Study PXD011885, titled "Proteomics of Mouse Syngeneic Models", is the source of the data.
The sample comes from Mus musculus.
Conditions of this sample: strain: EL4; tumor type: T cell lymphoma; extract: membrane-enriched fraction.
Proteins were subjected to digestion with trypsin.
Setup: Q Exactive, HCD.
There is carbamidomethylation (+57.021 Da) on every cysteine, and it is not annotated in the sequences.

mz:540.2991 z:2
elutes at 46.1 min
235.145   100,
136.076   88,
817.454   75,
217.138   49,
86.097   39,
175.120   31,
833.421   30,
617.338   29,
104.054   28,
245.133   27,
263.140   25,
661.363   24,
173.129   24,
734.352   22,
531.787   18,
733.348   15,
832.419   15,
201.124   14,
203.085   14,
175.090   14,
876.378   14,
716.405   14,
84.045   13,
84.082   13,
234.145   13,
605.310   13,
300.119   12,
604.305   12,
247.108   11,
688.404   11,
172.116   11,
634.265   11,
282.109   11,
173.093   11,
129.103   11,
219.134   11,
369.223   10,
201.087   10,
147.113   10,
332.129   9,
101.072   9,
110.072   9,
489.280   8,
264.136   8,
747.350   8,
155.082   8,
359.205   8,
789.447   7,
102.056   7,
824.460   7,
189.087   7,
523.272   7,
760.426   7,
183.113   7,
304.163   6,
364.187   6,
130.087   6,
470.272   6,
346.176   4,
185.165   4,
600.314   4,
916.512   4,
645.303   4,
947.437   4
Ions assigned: y1 +R = 175.120 | y4 +NTV = 489.280 | y5 +Q = 617.338 | y6 +V = 716.405 | y7 +T = 817.454 | y8 +V = 916.512 | b2 +YV = 263.140 | b3 +T = 364.187 | y5-NH3 = 600.314 | b2-H2O = 245.133 | b3-H2O = 346.176 | a2 = 235.145 | p-NH3 2+ = 531.787 | internal VT-CO = 173.129 | internal VT-H2O = 183.113 | internal VT = 201.124 | Imm-Q-NH3 = 84.045 | Imm-Q = 101.072 | Imm-Y = 136.076
Likeliest peptide: YVTVQNTVR (99%)
Calculated mass: 1078.5771 Da
Share of listed intensity explained: 47%
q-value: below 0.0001